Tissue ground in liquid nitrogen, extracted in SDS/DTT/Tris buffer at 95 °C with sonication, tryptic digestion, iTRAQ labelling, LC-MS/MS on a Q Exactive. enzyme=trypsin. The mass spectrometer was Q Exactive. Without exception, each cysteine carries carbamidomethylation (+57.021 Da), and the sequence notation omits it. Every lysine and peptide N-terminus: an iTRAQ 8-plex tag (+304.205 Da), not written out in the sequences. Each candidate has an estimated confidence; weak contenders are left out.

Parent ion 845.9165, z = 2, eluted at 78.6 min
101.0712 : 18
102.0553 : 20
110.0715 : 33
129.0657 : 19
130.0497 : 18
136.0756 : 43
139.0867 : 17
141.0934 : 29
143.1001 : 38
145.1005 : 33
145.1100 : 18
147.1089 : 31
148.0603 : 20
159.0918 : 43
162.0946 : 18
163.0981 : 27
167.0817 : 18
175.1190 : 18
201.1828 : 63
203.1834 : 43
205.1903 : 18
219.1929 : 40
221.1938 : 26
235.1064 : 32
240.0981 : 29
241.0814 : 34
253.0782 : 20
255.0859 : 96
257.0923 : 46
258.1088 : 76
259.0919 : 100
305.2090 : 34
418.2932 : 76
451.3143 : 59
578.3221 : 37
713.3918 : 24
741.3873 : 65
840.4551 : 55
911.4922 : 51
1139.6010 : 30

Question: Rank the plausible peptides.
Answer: LCYVALDFEQE (confidence 0.99)

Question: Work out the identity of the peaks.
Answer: 101.0712 is immonium Q, 102.0553 is immonium E, 130.0497 is y(1)-H2O, 136.0756 is immonium Y, 148.0603 is y(1), 258.1088 is y(2)-H2O, 259.0919 is y(2)-NH3, 305.2090 is tag ion, 418.2932 is b(1), 578.3221 is b(2), 713.3918 is a(3), 741.3873 is b(3), 840.4551 is b(4), 911.4922 is b(5), 1139.6010 is b(7)